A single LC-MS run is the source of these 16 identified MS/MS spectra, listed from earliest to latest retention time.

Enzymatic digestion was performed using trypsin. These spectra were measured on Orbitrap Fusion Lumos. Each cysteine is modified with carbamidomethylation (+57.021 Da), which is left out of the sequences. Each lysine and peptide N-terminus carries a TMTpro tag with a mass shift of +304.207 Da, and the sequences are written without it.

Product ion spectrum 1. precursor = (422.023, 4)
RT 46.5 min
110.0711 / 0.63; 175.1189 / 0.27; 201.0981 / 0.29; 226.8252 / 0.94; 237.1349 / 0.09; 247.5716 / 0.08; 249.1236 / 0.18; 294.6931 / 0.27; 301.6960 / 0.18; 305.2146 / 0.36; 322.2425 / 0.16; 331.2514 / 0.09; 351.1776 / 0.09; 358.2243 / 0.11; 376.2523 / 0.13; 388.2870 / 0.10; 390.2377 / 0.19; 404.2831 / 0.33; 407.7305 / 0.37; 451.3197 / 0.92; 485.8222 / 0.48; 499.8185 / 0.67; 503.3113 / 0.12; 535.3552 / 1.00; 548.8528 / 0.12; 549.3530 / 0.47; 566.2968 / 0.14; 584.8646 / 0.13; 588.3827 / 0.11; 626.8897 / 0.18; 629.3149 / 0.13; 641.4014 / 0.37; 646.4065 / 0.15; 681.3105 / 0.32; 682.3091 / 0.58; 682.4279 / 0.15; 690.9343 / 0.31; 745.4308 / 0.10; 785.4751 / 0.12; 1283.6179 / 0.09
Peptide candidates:
#1 VIERPVVHK (99%)
Ions assigned:
110.0711  immonium H
294.6931  y2++
305.2146  tag ion
390.2377  y7+++
404.2831  b1+
451.3197  y1+
499.8185  b6++
549.3530  b7++
584.8646  y7++
588.3827  y2+
641.4014  y8++
646.4065  b3+

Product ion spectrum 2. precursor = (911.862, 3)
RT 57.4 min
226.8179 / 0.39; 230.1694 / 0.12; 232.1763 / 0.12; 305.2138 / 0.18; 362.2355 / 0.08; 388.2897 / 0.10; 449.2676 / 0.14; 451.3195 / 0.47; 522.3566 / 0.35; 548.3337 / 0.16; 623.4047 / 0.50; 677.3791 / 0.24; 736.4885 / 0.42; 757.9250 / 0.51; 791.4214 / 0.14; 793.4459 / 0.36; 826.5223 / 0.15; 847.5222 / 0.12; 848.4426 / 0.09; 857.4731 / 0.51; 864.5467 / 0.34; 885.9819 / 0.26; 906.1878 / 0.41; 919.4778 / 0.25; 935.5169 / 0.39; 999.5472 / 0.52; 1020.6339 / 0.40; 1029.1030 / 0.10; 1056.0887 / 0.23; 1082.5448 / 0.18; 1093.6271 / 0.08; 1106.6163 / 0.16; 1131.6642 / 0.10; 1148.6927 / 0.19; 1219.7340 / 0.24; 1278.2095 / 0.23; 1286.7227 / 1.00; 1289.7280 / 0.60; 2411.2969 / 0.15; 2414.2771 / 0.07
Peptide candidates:
#1 GSVENGAYKAQGVQLTAK (99%)
Ions assigned:
305.2138  tag ion
362.2355  b1+
449.2676  b2+
451.3195  y1+
522.3566  y2+
548.3337  b3+
623.4047  y3+
677.3791  b4+
736.4885  y4+
757.9250  b9++
791.4214  b5+
793.4459  b10++
826.5223  y10++
847.5222  y5-NH3+
848.4426  b6+
857.4731  b11++
864.5467  y5+
885.9819  b12++
906.1878  precursor-NH3+++
919.4778  b7+
935.5169  b13++
999.5472  b14++
1020.6339  y7+
1029.1030  y14++
1056.0887  b15++
1082.5448  b8+
1093.6271  y15++
1106.6163  b16++
1131.6642  y8-NH3+
1148.6927  y8+
1219.7340  y9+

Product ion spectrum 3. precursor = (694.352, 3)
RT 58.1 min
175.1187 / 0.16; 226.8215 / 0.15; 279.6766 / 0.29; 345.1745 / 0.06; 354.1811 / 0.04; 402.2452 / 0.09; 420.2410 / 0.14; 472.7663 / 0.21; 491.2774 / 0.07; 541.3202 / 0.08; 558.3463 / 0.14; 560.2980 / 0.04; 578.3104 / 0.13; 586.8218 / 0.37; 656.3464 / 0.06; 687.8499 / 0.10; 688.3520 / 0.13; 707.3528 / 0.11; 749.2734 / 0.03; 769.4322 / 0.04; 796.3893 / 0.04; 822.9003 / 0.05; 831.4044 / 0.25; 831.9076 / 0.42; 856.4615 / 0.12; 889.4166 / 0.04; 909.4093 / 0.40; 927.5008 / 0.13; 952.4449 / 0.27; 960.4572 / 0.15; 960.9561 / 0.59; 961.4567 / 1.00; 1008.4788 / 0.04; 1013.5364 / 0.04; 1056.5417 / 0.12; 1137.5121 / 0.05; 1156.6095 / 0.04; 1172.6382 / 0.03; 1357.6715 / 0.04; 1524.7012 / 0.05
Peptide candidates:
#1 DASESDVEASLDRLNR (99%)
Ions assigned:
175.1187  y1+
279.6766  y4++
402.2452  y3+
420.2410  b1+
472.7663  y8++
491.2774  b2+
541.3202  y4-NH3+
558.3463  y4+
560.2980  b3-H2O+
578.3104  b3+
586.8218  y10++
656.3464  y5-NH3+
687.8499  y12++
688.3520  precursor-H2O+++
707.3528  b4+
769.4322  y6-NH3+
822.9003  y15-NH3++
831.4044  y15++
831.9076  y15++ isotope
856.4615  y7-NH3+
909.4093  b6+
927.5008  y8-NH3+
1008.4788  b7+
1056.5417  y9-NH3+
1137.5121  b8+
1172.6382  y10+
1357.6715  y12-NH3+

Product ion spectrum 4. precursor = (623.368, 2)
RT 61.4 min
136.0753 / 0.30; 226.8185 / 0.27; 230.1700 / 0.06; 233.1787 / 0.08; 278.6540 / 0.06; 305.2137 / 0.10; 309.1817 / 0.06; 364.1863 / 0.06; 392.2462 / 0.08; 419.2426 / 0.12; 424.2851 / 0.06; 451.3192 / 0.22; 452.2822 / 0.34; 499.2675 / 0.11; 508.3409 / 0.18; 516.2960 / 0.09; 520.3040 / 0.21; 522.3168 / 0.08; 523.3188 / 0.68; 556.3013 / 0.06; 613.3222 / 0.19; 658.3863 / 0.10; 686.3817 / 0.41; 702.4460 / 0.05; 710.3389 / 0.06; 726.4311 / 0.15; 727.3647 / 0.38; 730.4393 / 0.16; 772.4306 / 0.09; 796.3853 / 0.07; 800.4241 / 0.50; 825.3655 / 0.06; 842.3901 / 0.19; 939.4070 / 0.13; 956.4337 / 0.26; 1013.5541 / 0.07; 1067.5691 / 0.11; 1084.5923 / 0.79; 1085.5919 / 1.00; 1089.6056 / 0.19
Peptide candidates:
#1 SQPLPLMR (90%)
Ions assigned:
305.2137  tag ion
392.2462  b1+
419.2426  y3+
499.2675  y4-NH3+
516.2960  y4+
520.3040  b2+
702.4460  a4+
726.4311  y6+
730.4393  b4+

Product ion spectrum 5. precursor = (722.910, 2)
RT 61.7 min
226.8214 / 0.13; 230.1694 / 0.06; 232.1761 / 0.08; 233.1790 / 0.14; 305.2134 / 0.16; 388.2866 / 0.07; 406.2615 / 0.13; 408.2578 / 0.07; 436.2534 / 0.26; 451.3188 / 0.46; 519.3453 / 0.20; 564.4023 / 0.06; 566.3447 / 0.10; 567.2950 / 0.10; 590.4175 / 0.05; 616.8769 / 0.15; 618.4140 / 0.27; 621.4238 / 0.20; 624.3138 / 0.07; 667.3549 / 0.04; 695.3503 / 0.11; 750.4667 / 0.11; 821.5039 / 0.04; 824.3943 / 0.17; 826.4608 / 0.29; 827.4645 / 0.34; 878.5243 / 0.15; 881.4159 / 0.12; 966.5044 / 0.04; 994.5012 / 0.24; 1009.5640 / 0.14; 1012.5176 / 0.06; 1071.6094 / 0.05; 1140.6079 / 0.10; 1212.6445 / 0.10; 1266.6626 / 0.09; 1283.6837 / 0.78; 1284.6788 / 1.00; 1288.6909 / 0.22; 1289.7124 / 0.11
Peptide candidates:
#1 MMGAEGLK (99%)
Ions assigned:
305.2134  tag ion
408.2578  a1+
436.2534  b1+
451.3188  y1+
564.4023  y2+
567.2950  b2+
621.4238  y3+
624.3138  b3+
667.3549  a4+
695.3503  b4+
750.4667  y4+
821.5039  y5+
824.3943  b5+
878.5243  y6+
881.4159  b6+
966.5044  a7+
994.5012  b7+
1009.5640  y7+

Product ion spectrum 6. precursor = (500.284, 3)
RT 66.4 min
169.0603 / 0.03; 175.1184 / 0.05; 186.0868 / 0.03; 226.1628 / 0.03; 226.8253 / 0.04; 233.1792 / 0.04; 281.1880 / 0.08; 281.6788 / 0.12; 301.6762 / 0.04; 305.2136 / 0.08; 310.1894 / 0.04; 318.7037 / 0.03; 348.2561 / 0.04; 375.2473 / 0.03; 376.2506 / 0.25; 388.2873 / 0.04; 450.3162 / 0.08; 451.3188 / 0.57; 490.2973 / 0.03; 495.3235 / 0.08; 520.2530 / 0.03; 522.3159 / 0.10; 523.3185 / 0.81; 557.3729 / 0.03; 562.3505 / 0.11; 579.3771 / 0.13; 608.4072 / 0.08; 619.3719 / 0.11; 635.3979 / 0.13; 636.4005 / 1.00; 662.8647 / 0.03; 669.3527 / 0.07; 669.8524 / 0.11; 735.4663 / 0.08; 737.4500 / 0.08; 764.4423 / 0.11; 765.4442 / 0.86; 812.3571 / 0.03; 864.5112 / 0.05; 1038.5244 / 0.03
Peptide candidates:
#1 RLLYEMVDR (90%)
Ions assigned:
175.1184  y1+
305.2136  tag ion
490.2973  b5++
520.2530  y4+
557.3729  b2-NH3+
662.8647  b8++
812.3571  y6+
1038.5244  y8+
Another precursor seems to contribute: AFIEVGQK/3 at m/z 500.64, with y1+ 451.3188, b2+ 523.3185, y2+ 579.3771, b3+ 636.4005, y4+ 735.4663, b4+ 765.4442, b5+ 864.5112

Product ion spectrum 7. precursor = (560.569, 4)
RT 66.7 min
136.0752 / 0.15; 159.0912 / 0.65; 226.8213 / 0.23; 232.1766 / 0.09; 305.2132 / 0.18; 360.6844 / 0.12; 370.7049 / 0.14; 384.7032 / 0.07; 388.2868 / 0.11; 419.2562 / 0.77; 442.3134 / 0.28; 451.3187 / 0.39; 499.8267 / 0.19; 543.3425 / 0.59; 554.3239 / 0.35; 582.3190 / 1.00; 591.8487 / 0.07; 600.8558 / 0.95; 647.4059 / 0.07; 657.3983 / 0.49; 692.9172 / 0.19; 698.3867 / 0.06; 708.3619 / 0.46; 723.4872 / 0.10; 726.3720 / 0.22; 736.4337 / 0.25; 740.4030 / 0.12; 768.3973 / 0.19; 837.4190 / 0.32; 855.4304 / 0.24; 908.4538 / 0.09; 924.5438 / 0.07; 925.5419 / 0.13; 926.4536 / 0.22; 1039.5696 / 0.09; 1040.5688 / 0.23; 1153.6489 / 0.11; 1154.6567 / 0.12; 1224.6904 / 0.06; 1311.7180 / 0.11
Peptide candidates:
#1 NYWSALDSDKK (99%)
Ions assigned:
136.0752  immonium Y
159.0912  immonium W
305.2132  tag ion
419.2562  b1+
442.3134  y2++
451.3187  y1+
499.8267  y3++
543.3425  y4++
554.3239  a2+
582.3190  b2+
591.8487  y5-H2O++
600.8558  y5++
657.3983  y6++
692.9172  y7++
736.4337  y8++
740.4030  a3+
768.3973  b3+
837.4190  b4-H2O+
855.4304  b4+
908.4538  b5-H2O+

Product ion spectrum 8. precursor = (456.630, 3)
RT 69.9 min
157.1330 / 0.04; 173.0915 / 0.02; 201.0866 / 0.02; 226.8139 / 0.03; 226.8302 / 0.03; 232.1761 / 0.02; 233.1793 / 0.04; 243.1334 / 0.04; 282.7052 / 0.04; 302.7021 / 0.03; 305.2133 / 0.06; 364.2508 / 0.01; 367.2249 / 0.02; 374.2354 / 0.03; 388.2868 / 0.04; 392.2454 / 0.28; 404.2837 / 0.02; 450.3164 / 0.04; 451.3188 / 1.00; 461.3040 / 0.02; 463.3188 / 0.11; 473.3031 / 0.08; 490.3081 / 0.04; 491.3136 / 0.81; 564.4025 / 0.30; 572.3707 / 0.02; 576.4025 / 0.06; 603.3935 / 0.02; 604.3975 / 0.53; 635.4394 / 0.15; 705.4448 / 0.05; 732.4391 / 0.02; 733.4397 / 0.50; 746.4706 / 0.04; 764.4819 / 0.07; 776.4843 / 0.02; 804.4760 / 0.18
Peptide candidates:
#1 SVIEALK (99%)
Ions assigned:
173.0915  EA-CO internal
201.0866  EA internal
243.1334  IE internal
282.7052  y2++
305.2133  tag ion
364.2508  a1+
374.2354  y4-NH3++
392.2454  b1+
451.3188  y1+
463.3188  a2+
473.3031  b2-H2O+
491.3136  b2+
564.4025  y2+
576.4025  a3+
604.3975  b3+
635.4394  y3+
705.4448  a4+
733.4397  b4+
746.4706  y4-H2O+
764.4819  y4+
776.4843  a5+
804.4760  b5+

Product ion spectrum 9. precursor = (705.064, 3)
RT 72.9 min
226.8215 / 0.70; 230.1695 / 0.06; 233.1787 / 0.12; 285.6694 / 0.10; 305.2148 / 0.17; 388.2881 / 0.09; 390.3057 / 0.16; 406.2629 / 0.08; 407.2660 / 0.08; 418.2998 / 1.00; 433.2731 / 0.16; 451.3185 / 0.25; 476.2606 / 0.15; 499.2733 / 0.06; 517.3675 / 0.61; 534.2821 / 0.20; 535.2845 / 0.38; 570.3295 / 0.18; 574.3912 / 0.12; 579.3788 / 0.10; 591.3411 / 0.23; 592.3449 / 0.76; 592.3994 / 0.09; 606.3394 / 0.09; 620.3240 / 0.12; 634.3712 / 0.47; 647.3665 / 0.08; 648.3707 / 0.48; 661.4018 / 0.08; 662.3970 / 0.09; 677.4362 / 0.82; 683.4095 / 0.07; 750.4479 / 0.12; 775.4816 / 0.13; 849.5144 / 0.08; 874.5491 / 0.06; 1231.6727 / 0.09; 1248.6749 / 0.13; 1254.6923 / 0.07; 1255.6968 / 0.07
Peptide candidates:
#1 QHLQADNQVILFLNR (90%)
Ions assigned:
285.6694  b2++
305.2148  tag ion
433.2731  b1+
499.2733  b6++
570.3295  b2+
620.3240  b8++
662.3970  y5+
683.4095  b3+
775.4816  y6+
874.5491  y7+
1231.6727  y10+

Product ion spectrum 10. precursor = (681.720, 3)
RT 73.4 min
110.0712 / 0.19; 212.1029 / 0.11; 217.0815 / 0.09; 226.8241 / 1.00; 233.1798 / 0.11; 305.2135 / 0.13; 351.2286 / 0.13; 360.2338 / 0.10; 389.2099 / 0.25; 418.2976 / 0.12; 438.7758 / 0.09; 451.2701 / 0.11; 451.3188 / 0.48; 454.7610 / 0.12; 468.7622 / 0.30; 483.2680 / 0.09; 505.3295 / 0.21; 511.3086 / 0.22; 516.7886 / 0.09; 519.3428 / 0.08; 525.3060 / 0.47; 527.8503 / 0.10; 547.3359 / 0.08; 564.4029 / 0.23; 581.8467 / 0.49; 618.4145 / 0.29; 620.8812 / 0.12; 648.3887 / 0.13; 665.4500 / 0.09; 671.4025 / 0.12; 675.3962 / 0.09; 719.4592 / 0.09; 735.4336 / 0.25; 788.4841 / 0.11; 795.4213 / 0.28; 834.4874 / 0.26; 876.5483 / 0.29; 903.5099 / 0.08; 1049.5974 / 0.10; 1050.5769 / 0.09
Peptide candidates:
#1 IETM(ox)LGMAPNTLK (99%)
Ions assigned:
305.2135  tag ion
418.2976  b1+
438.7758  y5++
451.3188  y1+
519.3428  a2+
547.3359  b2+
564.4029  y2+
648.3887  b3+
665.4500  y3+
795.4213  b4+
876.5483  y5+

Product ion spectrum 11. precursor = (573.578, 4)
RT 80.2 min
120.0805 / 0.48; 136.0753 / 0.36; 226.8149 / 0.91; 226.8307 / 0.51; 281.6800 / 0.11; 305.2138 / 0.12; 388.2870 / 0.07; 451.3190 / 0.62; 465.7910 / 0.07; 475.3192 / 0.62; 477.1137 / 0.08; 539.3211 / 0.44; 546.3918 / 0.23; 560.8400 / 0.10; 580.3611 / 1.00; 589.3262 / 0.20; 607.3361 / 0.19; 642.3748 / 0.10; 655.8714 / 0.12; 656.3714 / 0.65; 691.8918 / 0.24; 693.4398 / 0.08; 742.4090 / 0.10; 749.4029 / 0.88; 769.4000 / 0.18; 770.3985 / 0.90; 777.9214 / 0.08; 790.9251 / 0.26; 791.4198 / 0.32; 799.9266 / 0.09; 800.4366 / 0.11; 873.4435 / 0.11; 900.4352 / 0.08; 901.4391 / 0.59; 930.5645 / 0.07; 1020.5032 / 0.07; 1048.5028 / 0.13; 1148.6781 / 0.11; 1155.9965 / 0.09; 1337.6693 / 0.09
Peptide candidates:
#1 RVEQLFAYADTIEK (99%)
Ions assigned:
120.0805  immonium F
136.0753  immonium Y
281.6800  y2-H2O++
305.2138  tag ion
451.3190  y1+
465.7910  b5++
539.3211  b6++
580.3611  y2+
656.3714  b8++
691.8918  b9++
693.4398  y3+
749.4029  b10++
790.9251  b11-H2O++
791.4198  b11-NH3++
799.9266  b11++
930.5645  b5+
1148.6781  b7+

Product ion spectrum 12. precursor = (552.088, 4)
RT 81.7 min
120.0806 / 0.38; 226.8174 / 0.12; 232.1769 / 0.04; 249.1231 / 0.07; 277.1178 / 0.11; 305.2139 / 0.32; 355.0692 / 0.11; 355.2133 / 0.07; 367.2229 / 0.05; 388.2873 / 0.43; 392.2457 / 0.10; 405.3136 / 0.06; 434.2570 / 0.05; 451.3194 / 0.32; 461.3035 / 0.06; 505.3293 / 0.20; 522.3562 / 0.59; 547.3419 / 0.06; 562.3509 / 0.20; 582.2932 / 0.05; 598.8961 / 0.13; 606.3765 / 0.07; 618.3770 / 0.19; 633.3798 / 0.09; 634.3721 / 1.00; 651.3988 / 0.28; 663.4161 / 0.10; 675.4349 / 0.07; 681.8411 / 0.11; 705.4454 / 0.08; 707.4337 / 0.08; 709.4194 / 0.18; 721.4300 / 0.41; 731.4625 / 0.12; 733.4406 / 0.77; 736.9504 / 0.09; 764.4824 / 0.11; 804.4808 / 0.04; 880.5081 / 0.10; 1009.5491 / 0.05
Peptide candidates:
#1 SLEVFEKLEAK (99%)
Ions assigned:
120.0806  immonium F
249.1231  FE-CO internal
277.1178  FE internal
305.2139  tag ion
392.2457  b1+
451.3194  y1+
505.3293  b2+
522.3562  y2+
562.3509  EK internal
598.8961  y5++
606.3765  a3+
634.3721  b3+
651.3988  y3+
663.4161  y6++
675.4349  EKL internal
705.4454  a4+
709.4194  FEK internal
721.4300  b7++
733.4406  b4+
736.9504  y7++
764.4824  y4+
804.4808  EKLE internal
880.5081  b5+
1009.5491  b6+

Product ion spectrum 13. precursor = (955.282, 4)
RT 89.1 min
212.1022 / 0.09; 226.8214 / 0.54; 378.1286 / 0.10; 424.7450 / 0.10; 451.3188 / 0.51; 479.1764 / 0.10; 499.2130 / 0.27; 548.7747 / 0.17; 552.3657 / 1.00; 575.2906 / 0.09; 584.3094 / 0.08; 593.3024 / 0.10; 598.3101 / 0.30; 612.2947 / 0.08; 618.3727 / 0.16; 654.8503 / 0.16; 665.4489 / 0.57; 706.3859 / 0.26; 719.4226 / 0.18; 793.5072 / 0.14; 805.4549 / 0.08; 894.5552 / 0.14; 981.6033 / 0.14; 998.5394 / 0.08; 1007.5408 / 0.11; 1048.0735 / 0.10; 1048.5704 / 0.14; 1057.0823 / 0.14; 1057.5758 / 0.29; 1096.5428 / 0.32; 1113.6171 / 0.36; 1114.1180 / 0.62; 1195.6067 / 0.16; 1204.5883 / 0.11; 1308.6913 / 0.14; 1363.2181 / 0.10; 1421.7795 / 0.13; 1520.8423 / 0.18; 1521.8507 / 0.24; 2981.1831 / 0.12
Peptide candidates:
#1 EALTFDDVLLVPAHSTVLPNTADLSTQLTK (99%)
Ions assigned:
212.1022  PN internal
378.1286  FDD internal
451.3188  y1+
479.1764  TFDD internal
499.2130  PNTAD internal
552.3657  y2+
593.3024  PAHSTV internal
612.2947  PNTADL internal
618.3727  b3+
665.4489  y3+
719.4226  b4+
793.5072  y4+
894.5552  y5+
998.5394  b16-H2O++
1007.5408  b16++
1048.0735  b17-H2O++
1048.5704  b17-H2O++ isotope
1057.0823  b17++
1057.5758  b17++ isotope
1096.5428  b7+
1113.6171  b18++
1114.1180  b18++ isotope
1195.6067  b8+
1308.6913  b9+
1421.7795  b10+
1520.8423  b11+
1521.8507  b11+ isotope

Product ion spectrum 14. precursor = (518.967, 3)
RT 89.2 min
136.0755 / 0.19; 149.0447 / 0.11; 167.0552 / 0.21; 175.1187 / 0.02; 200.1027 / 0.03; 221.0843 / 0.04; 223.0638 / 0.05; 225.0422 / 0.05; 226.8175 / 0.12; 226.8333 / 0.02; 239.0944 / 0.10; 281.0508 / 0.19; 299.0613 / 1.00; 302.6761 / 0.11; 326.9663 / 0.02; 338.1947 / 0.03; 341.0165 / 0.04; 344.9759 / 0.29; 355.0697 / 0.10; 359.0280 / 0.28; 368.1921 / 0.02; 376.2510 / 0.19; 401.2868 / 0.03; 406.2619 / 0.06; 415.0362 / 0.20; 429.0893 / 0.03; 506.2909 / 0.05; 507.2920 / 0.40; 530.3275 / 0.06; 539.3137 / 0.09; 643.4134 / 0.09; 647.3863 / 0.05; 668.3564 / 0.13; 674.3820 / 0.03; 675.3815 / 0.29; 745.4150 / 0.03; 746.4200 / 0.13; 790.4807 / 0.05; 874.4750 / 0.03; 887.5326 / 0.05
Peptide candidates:
#1 AYEPFIELLR (99%)
Ions assigned:
136.0755  immonium Y
175.1187  y1+
376.2510  b1+
401.2868  y3+
530.3275  y4+
539.3137  b2+
643.4134  y5+
668.3564  b3+
790.4807  y6+
887.5326  y7+

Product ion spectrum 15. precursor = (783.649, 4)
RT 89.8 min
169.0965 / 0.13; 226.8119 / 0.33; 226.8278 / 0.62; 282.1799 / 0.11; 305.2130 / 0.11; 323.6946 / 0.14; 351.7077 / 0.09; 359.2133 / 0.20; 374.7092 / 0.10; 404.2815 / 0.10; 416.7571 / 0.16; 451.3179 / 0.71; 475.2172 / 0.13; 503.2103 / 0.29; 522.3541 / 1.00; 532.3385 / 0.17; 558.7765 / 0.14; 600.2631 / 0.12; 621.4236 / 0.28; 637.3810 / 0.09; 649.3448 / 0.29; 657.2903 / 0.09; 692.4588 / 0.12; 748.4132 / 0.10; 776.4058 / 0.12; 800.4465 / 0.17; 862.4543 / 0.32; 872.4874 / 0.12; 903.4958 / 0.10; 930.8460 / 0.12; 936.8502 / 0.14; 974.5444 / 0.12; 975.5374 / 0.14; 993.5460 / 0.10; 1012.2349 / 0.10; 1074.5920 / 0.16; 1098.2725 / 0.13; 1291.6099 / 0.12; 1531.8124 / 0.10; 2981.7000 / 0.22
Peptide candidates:
#1 TADGVNILSNELAHTYLNMLTHEDR (90%)
Ions assigned:
305.2130  tag ion
649.3448  b4+
657.2903  y5+
748.4132  b5+
862.4543  b6+
975.5374  b7+
1291.6099  y10+
1531.8124  b12+

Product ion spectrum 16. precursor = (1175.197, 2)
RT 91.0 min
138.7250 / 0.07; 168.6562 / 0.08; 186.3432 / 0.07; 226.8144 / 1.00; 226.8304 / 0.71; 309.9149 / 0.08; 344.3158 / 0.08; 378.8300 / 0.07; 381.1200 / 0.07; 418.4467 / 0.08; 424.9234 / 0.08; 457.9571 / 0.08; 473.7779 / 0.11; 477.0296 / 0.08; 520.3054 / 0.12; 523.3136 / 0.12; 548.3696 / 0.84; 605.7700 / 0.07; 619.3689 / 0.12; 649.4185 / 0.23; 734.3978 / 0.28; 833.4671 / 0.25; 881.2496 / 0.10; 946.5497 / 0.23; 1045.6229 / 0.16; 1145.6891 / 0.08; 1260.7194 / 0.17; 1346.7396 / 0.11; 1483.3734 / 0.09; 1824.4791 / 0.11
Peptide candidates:
#1 SGAVDVIVVDSVAALTPK (99%)
Ions assigned:
520.3054  b3+
548.3696  y2+
619.3689  b4+
649.4185  y3+
734.3978  b5+
833.4671  b6+
946.5497  b7+
1045.6229  b8+
1346.7396  b11+